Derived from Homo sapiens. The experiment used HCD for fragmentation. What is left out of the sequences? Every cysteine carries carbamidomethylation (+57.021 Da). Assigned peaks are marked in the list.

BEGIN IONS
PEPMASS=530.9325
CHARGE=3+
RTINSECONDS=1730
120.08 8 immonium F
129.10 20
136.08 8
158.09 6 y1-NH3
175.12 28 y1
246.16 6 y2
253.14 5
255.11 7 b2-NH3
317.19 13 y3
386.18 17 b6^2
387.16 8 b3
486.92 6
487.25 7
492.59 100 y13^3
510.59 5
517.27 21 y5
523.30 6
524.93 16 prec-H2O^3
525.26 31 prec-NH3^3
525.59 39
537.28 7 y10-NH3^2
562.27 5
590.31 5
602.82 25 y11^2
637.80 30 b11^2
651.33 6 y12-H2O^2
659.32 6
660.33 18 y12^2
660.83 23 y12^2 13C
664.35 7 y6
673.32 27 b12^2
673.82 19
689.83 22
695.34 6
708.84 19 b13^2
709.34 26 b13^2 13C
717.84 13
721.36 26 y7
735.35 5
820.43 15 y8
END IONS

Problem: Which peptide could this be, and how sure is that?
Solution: DRDNNRVGFAEAAR, 0.99